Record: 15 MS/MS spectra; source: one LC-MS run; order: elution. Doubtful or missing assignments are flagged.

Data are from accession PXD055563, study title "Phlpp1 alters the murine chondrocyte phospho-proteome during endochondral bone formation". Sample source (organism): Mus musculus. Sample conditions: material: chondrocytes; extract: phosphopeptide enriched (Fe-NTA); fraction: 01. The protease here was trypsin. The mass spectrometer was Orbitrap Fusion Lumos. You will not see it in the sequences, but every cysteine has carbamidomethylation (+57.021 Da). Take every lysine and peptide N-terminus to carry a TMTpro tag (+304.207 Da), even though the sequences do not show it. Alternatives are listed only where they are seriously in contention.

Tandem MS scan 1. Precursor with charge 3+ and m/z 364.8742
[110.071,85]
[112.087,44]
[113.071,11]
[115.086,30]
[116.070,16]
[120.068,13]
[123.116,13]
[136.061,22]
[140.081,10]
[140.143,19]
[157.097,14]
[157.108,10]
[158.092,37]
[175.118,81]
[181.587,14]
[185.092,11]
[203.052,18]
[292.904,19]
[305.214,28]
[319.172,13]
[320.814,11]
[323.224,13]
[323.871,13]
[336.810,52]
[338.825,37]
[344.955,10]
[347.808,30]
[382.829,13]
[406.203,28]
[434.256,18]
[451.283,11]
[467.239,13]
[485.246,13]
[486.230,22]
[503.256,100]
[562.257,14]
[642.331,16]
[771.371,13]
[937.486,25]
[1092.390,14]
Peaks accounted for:
m/z 112.087: imm. R-NH3
m/z 157.108: y1-H2O
m/z 158.092: y1-NH3
m/z 175.118: y1
m/z 305.214: cleaved tag
m/z 319.172: y3
m/z 406.203: y4
m/z 434.256: b1
m/z 485.246: y5-H2O
m/z 486.230: y5-NH3
m/z 503.256: y5
m/z 642.331: y6-NH3
Likeliest peptide: ERPSGSR
P(correct): 0.95

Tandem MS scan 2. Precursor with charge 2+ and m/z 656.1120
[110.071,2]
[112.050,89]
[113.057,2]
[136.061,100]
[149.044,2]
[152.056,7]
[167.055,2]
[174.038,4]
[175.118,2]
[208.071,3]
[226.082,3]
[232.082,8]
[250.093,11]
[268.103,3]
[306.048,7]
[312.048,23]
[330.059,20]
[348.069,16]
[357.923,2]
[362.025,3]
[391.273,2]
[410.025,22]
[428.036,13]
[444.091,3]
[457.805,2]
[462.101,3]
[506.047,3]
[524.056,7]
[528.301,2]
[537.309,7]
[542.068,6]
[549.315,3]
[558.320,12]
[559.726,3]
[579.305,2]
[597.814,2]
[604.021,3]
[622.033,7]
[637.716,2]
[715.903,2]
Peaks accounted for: nothing assigned
Likeliest peptide: unidentified

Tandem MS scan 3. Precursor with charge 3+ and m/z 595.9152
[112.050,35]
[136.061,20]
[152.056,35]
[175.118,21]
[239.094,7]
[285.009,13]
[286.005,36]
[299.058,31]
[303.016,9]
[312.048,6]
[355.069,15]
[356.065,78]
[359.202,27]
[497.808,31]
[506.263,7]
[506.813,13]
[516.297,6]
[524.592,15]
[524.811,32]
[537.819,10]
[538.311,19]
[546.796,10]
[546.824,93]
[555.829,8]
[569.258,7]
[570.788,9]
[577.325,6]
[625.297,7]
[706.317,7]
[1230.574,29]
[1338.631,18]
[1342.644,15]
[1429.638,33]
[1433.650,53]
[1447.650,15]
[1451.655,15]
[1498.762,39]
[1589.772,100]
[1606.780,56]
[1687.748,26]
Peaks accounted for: nothing assigned
Likeliest peptide: unidentified

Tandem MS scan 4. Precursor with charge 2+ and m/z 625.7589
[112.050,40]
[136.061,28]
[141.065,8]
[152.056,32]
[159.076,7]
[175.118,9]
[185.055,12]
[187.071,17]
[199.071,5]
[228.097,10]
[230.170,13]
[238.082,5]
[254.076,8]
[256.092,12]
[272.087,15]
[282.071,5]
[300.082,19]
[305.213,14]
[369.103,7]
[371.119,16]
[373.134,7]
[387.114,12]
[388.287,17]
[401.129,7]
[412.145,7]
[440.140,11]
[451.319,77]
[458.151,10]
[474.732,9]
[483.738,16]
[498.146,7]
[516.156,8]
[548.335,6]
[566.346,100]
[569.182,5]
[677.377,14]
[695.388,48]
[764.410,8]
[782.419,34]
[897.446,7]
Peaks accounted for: nothing assigned
Likeliest peptide: none found

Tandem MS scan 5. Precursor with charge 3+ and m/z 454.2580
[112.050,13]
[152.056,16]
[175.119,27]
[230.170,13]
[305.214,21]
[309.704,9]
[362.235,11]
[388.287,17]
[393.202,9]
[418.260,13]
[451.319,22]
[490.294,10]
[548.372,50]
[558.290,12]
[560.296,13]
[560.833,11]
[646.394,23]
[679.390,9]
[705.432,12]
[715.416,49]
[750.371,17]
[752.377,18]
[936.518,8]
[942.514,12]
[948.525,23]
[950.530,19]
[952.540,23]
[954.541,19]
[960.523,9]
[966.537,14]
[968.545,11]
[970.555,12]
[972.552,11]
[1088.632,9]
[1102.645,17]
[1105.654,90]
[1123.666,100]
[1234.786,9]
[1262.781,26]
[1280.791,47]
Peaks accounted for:
m/z 305.214: cleaved tag
m/z 362.235: b1
m/z 451.319: y1
m/z 548.372: y2
m/z 715.416: b5-H3PO4
Likeliest peptide: GT[Phospho]GGRPK
P(correct): 0.55

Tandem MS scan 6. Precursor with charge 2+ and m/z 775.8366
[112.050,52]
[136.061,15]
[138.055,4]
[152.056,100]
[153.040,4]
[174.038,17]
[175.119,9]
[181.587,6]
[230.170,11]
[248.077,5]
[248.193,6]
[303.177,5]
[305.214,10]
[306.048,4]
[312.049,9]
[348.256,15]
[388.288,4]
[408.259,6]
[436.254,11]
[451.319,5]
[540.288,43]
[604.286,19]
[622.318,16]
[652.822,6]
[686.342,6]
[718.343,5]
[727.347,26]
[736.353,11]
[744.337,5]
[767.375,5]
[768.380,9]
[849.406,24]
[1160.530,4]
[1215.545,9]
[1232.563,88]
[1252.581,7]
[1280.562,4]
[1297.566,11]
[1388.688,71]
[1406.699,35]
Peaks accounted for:
m/z 175.119: y1
m/z 303.177: y2
m/z 305.214: cleaved tag
m/z 408.259: a1
m/z 436.254: b1
m/z 540.288: y5-CH4SO
m/z 604.286: y5
m/z 622.318: b3
m/z 849.406: b6-H3PO4
Likeliest peptide: MADTGS[Phospho]PGM[Oxidation]QR
P(correct): 0.70
Runners-up: MADT[Phospho]GSPGM[Oxidation]QR - 0.20
The peaks do not settle the modification site.

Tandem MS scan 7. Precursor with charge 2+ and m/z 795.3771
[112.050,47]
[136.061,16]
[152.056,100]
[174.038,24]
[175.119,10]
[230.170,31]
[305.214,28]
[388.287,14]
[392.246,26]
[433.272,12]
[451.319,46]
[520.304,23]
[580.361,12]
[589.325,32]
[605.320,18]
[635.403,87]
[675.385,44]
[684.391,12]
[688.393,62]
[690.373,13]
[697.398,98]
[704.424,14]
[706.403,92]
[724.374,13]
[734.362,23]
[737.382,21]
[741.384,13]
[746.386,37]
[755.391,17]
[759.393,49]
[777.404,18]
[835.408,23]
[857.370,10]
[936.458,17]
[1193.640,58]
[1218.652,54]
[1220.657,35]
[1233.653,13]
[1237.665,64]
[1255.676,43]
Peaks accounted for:
m/z 305.214: cleaved tag
m/z 392.246: b1
m/z 451.319: y1
m/z 520.304: b2
m/z 589.325: b3-H3PO4
m/z 635.403: y3
m/z 690.373: b4-H3PO4
m/z 704.424: y4-H3PO4
m/z 746.386: p-H3PO4(2+)
m/z 857.370: b5-H3PO4
Likeliest peptide: SQS[Phospho]TS[Phospho]PSK
P(correct): 0.75
Runners-up: SQST[Phospho]S[Phospho]PSK - 0.15; SQS[Phospho]TSPS[Phospho]K - 0.05
The peaks do not settle the modification site.

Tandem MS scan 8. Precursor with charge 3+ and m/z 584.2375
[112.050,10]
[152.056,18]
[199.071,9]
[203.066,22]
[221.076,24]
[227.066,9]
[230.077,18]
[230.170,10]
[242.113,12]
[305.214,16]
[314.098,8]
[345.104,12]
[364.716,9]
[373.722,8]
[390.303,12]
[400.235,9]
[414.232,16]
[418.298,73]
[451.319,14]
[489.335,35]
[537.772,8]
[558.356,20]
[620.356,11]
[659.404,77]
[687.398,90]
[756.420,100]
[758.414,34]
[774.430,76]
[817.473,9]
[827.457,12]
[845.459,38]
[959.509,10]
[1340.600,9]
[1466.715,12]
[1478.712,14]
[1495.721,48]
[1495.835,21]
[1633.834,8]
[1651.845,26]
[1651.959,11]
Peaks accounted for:
m/z 203.066: y2-H2O
m/z 221.076: y2
m/z 230.077: int. ND
m/z 305.214: cleaved tag
m/z 345.104: int. NDD
m/z 390.303: a1
m/z 418.298: b1
m/z 489.335: b2
m/z 558.356: b3-H3PO4
m/z 687.398: b4-H3PO4
m/z 774.430: b5-H3PO4
m/z 845.459: b6-H3PO4
m/z 959.509: b7-H3PO4
Likeliest peptide: LAS[Phospho]ESANDDNEDS
P(correct): 0.85
Runners-up: LASES[Phospho]ANDDNEDS - 0.15
The peaks do not settle the modification site.

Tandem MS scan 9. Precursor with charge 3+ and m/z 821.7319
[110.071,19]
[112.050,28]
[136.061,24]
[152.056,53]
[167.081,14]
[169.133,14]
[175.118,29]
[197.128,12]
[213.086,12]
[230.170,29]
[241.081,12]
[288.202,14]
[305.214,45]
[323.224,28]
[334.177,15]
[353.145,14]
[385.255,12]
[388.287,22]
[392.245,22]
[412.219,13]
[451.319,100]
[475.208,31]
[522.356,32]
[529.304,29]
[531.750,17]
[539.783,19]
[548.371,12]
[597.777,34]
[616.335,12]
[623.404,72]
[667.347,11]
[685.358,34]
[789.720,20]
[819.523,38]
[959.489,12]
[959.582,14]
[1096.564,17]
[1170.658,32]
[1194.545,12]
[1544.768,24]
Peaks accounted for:
m/z 110.071: imm. H
m/z 169.133: int. PV-CO
m/z 197.128: int. PV
m/z 213.086: int. PD
m/z 305.214: cleaved tag
m/z 392.245: b1
m/z 412.219: int. PSLN
m/z 451.319: y1
m/z 475.208: b6-H2O(2+)
m/z 522.356: y2
m/z 529.304: b2
m/z 531.750: b7-H2O(2+)
m/z 597.777: b8(2+)
m/z 616.335: b3
m/z 623.404: y3
m/z 685.358: b4-H3PO4
m/z 819.523: y5
m/z 959.582: y7-H3PO4
m/z 1096.564: b8-H3PO4
m/z 1194.545: b8
Likeliest peptide: SHSS[Phospho]PSLNPDAS[Phospho]PVTAK
P(correct): 0.85
Runners-up: SHSSPS[Phospho]LNPDAS[Phospho]PVTAK - 0.15
The peaks do not settle the modification site.

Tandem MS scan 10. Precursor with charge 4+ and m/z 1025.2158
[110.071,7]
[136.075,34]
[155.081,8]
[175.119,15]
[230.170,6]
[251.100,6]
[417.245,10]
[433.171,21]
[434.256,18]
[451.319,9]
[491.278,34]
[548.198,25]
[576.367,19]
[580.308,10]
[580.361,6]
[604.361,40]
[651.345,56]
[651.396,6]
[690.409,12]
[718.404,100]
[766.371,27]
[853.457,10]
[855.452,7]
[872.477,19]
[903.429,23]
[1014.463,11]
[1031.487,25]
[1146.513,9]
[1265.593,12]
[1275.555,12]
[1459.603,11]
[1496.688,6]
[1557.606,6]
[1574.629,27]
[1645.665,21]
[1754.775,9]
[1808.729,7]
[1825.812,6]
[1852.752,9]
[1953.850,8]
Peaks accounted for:
m/z 110.071: imm. H
m/z 451.319: y1
m/z 580.361: y2
m/z 651.396: y3
m/z 853.457: y5
m/z 903.429: y14(2+)
Likeliest peptide: LQGEHS[Phospho]QNGEEEEAEIQPQPDGEESISDAEK
P(correct): 0.45
Runners-up: LQGEHSQNGEEEEAEIQPQPDGEES[Phospho]ISDAEK - 0.10
The peaks do not settle the modification site.

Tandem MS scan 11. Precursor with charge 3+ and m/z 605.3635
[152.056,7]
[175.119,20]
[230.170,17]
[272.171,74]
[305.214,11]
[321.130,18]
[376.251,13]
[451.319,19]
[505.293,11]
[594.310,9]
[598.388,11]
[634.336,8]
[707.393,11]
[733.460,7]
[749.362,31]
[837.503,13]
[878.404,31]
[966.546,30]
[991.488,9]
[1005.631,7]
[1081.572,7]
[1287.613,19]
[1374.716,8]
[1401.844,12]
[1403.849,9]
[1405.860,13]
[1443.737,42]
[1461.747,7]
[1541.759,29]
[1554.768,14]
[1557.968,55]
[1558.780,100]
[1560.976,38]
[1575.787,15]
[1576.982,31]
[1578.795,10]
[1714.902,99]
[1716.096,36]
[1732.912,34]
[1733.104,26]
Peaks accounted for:
m/z 305.214: cleaved tag
m/z 376.251: b1
m/z 451.319: y1
m/z 598.388: y2
m/z 1005.631: b4-H3PO4
Likeliest peptide: AKS[Phospho]QIFK
P(correct): 0.80

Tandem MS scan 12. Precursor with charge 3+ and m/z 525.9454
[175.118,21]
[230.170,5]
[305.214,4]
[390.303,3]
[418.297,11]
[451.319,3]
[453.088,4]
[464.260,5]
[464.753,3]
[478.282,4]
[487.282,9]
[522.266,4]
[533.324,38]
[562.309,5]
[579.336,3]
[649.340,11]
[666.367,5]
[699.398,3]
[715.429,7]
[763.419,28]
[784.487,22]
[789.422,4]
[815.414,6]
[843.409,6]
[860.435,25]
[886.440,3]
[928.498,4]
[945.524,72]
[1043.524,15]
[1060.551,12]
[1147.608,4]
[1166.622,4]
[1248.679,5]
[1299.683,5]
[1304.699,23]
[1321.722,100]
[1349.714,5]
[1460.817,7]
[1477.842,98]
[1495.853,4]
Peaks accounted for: nothing assigned
Likeliest peptide: no confident match

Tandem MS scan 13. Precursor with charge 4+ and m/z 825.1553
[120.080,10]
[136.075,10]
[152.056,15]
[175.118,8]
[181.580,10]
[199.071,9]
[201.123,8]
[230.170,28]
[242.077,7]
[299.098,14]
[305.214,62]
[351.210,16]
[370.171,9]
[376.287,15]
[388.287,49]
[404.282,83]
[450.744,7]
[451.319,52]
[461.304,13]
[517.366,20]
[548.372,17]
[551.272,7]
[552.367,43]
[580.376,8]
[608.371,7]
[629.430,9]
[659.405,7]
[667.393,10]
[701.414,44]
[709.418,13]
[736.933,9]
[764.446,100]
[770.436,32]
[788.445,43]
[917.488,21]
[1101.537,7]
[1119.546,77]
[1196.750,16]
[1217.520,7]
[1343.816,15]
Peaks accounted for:
m/z 120.080: imm. F
m/z 305.214: cleaved tag
m/z 376.287: a1
m/z 404.282: b1
m/z 451.319: y1
m/z 517.366: b2
m/z 552.367: y2
m/z 580.376: int. FK
m/z 667.393: y3
m/z 701.414: b4-H3PO4
m/z 709.418: int. EFK
m/z 736.933: y7(2+)
m/z 764.446: y4
m/z 788.445: b5-H3PO4
m/z 917.488: b6-H3PO4
m/z 1119.546: b8-H3PO4
m/z 1196.750: y5
m/z 1217.520: b8
m/z 1343.816: y6
Likeliest peptide: VIS[Phospho]DSESDIGGS[Phospho]DVEFKPDTK
P(correct): 0.90
Runners-up: VISDS[Phospho]ESDIGGS[Phospho]DVEFKPDTK - 0.05
The peaks do not settle the modification site.

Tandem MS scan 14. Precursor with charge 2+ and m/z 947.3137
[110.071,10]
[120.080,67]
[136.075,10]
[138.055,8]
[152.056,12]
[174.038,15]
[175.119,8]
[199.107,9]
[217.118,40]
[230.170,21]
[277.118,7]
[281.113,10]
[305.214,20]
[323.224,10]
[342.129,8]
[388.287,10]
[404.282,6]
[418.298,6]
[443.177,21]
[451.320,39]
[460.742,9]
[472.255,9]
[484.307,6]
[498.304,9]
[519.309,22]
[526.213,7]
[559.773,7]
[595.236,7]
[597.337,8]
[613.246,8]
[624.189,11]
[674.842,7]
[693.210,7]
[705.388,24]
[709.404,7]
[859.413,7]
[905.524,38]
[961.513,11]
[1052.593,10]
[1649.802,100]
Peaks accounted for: nothing assigned
Likeliest peptide: unknown

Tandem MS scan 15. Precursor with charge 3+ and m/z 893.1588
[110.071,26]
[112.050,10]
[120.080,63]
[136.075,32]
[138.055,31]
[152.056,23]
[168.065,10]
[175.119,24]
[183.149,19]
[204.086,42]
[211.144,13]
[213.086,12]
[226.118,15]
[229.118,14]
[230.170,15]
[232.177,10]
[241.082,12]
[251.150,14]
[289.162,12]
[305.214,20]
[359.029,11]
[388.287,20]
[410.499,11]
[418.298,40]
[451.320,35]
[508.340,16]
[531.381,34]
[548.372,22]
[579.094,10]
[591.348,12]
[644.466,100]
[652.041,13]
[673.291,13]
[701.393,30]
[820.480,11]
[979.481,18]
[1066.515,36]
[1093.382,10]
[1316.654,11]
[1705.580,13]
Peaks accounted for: nothing assigned
Likeliest peptide: unidentified